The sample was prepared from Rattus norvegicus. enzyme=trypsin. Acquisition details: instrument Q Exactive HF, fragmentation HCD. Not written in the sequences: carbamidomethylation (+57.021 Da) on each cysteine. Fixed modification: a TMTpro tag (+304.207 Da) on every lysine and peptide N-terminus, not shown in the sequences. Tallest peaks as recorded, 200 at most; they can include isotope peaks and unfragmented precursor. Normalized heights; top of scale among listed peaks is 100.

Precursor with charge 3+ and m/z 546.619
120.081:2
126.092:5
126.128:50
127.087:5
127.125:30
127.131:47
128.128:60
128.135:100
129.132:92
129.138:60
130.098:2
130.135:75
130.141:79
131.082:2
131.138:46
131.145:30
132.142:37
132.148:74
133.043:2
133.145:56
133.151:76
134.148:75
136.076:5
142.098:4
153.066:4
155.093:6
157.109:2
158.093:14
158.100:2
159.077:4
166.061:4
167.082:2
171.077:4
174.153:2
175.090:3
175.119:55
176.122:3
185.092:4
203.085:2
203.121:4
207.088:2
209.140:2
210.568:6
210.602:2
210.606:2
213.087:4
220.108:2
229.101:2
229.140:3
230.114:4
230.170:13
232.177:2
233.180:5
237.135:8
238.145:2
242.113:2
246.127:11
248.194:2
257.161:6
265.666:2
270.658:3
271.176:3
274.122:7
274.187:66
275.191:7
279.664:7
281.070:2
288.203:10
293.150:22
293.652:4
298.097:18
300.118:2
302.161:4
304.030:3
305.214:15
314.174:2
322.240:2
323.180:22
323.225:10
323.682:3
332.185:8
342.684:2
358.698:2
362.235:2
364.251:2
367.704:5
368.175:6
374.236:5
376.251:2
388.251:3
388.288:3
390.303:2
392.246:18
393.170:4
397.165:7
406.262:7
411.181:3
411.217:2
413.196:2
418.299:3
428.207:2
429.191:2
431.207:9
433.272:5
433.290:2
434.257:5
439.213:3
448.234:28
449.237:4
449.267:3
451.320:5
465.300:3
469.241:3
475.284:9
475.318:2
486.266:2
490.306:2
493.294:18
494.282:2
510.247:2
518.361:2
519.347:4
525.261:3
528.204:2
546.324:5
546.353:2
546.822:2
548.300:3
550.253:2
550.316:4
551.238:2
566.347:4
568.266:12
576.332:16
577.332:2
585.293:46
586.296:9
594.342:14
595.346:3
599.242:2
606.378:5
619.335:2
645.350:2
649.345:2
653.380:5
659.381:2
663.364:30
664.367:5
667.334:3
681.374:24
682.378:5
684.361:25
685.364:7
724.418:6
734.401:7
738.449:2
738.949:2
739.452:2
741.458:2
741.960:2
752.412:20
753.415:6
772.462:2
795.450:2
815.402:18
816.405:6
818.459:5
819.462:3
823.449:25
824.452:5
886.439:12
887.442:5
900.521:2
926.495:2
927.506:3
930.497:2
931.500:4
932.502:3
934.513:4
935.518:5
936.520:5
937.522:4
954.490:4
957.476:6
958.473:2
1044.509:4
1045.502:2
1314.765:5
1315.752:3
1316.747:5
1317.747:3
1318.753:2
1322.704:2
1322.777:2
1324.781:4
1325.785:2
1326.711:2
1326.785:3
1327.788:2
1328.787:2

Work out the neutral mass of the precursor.
Mass (neutral) 1636.835 Da, computed as (m/z − 1.00728) × 3.

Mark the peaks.
175.119 y1 +R, 288.203 y2 +L, 448.234 y3 +C, 585.293 y4 +H, 293.150 y4^2, 684.361 y5 +V, 342.684 y5^2, 815.402 y6 +M, 886.439 y7 +A, 957.476 y8 +A, 1044.509 y9 +S, 392.246 b1 +S, 493.294 b2 +T, 594.342 b3 +T, 681.374 b4 +S, 752.412 b5 +A, 823.449 b6 +A, 954.490 b7 +M, 157.109 y1-18, 158.093 y1-17, 271.176 y2-17, 431.207 y3-17, 568.266 y4-17, 667.334 y5-17, 475.284 b2-18, 576.332 b3-18, 663.364 b4-18, 734.401 b5-18, 364.251 a1, 465.300 a2, 566.347 a3, 653.380 a4, 724.418 a5, 795.450 a6, 926.495 a7, 131.082 internal-SA-28, 159.077 internal-SA, 175.090 internal-AM-28, 203.085 internal-AM, 209.140 internal-VH-28, 230.114 internal-SAA, 237.135 internal-VH, 246.127 internal-CL-28, 274.122 internal-CL, 298.097 internal-HC, 368.175 internal-MVH, 397.165 internal-VHC, 411.181 internal-HCL, 439.213 internal-AMVH, 510.247 internal-VHCL, 528.204 internal-MVHC, 133.043 C(cam) immonium, 305.214 intact tag, 126.128 tag reporter, 127.125 tag reporter, 127.131 tag reporter, 128.128 tag reporter, 128.135 tag reporter, 129.132 tag reporter, 129.138 tag reporter, 130.135 tag reporter, 130.141 tag reporter, 131.138 tag reporter, 131.145 tag reporter, 132.142 tag reporter, 132.148 tag reporter, 133.145 tag reporter, 133.151 tag reporter, 134.148 tag reporter, 176.122 y1 iso1, 293.652 y4^2 iso1, 449.237 y3 iso1, 577.332 b3-18 iso1, 586.296 y4 iso1, 595.346 b3 iso1, 664.367 b4-18 iso1, 682.378 b4 iso1, 685.364 y5 iso1, 753.415 b5 iso1, 816.405 y6 iso1, 824.452 b6 iso1, 887.442 y7 iso1, 958.473 y8 iso1

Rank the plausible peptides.
STTSAAMVHCLR
Estimated confidence: 99%
Next best: nothing close